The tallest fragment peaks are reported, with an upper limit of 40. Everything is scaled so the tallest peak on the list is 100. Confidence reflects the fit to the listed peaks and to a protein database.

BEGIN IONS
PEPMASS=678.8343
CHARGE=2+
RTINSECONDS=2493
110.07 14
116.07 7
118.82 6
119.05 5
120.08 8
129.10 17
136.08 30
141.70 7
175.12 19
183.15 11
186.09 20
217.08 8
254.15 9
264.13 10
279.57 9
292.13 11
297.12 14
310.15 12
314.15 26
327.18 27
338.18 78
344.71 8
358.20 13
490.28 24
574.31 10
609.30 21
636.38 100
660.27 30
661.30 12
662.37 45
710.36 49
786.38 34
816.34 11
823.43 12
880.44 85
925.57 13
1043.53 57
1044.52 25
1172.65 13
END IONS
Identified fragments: [(175.12, "y1 +R"), (338.18, "y2 +Y"), (609.30, "y5 +GVD"), (710.36, "y6 +T"), (823.43, "y7 +I"), (880.44, "y8 +G"), (1043.53, "y9 +Y"), (186.09, "b2 +AN"), (314.15, "b3 +Q"), (297.12, "b3-NH3"), (264.13, "int(QY-CO)"), (292.13, "int(QY)"), (136.08, "Imm-Y")]
Call: ANQYGITGVDYR (99%)
Modifications: none
Mass error: +5.2 ppm
Cleavages seen: 8 of 11
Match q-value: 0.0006
Neutral mass: 1355.654 Da
Residues the ladder does not order: A1-N2, G8-D10

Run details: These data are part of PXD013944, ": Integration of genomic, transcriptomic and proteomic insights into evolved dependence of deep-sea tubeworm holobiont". Trophosome proteins extracted, separated by SDS-PAGE, in-gel trypsin digested; LC-MS/MS on LTQ Orbitrap; Mascot search against host and symbiont databases, emPAI quantitation. The sample: organism: Paraescarpia echinospica with endosymbiont; material: trophosome; setting: deep-sea cold seep. The protease used was trypsin. Mass spectrometer used: LTQ Orbitrap.